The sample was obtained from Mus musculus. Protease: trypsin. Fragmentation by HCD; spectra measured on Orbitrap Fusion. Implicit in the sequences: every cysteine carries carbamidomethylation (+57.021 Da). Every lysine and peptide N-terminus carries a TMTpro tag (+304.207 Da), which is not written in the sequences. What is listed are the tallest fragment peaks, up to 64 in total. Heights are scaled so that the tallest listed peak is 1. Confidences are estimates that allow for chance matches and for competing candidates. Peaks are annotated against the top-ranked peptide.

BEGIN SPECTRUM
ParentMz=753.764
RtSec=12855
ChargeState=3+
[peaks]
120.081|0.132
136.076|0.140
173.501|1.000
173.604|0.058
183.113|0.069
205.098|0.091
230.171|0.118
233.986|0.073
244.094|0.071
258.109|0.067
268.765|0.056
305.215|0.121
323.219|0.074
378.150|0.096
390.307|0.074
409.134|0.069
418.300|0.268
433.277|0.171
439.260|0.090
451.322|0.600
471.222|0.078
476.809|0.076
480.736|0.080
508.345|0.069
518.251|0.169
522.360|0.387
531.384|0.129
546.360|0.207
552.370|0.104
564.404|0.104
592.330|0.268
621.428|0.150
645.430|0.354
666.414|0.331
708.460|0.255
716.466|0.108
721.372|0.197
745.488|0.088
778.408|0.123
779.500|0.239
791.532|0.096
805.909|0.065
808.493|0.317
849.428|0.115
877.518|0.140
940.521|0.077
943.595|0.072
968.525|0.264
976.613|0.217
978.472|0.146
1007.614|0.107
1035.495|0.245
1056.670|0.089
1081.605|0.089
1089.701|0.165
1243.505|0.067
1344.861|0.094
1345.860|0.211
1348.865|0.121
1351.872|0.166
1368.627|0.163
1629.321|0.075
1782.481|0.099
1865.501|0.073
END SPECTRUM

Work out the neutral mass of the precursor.
Evaluating 3 × (m/z − 1.00728) gives 2258.270 Da.

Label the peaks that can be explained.
m/z 136.076: Imm-Y
m/z 244.094: GGE internal
m/z 305.215: whole tag
m/z 433.277: b_1
m/z 451.322: y_1
m/z 522.360: y_2
m/z 546.360: b_2
m/z 621.428: y_3
m/z 645.430: b_3
m/z 708.460: y_4
m/z 808.493: b_4
m/z 968.525: b_5
m/z 1081.605: b_6

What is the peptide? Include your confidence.
* QIVYCIGGENLSVAK - very strong
Further peaks fit a co-eluting peptide: ESAEQEGFADILSQK (3+, m/z 754.07): b_3 592.330, y_3 666.414, b_4 721.372, y_4 779.500, b_5 849.428, b_6 978.472, y_6 1007.614, b_7 1035.495, b_10 1368.627